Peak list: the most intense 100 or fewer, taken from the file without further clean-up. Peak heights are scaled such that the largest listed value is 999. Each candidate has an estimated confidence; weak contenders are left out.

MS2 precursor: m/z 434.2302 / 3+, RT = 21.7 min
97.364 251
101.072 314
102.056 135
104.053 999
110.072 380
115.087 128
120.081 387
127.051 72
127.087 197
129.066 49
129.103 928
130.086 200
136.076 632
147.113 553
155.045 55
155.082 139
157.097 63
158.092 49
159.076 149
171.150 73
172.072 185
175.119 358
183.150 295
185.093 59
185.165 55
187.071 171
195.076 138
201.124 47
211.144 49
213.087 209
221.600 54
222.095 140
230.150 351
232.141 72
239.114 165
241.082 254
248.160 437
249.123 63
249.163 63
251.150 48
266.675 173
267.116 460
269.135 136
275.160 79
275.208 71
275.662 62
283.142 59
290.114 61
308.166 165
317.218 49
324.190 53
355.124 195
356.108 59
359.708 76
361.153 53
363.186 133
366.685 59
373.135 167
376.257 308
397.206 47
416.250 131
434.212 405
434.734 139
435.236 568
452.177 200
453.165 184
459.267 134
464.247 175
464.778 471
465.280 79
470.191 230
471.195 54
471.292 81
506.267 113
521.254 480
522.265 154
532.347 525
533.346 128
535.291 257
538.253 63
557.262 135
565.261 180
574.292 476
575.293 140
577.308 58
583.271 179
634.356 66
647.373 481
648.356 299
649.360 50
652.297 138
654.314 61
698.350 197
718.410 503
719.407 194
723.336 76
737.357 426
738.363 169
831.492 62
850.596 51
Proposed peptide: QEDPLAN(deam)GVTKK
Reliability: 99%
PTMs: deamidation on N7; Chemical formula: C55H93N15O21; Share of listed intensity explained: 36%; Bonds covered: 8 of 11; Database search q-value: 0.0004; Source protein: Polymer-forming cytoskeletal protein (Pden_4474, A1BAJ4); Position in protein: 141-152; Organism: Paracoccus denitrificans; Measured neutral mass: 1299.669 Da; Stretches of unproven order: Q1-D3, G8-V9
Annotated peaks: 101.072: a1; 102.056: immonium E; 129.103: y1-H2O; 130.086: y1-NH3; 147.113: y1; 241.082: b2-NH3; 266.675: y5(2+); 275.208: y2; 324.190: y6(2+); 355.124: b3-H2O; 356.108: b3-NH3; 359.708: y7(2+); 373.135: b3; 376.257: y3; 397.206: DPLA internal; 416.250: y8(2+); 452.177: b4-H2O; 453.165: b4-NH3; 464.778: y9(2+); 465.280: y9(2+)+i; 470.191: b4; 471.195: b4+i; 532.347: y5; 533.346: y5+i; 565.261: b5-H2O; 583.271: b5; 647.373: y6; 654.314: b6; 718.410: y7; 719.407: y7+i; 831.492: y8

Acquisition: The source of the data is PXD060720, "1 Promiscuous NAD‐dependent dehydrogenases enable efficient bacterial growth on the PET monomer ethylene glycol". Sampled organism(s): Paracoccus denitrificans SD1. Recorded for this sample: material: cells. Proteolysis was carried out with trypsin. Run on Orbitrap Exploris 480, fragmented with HCD.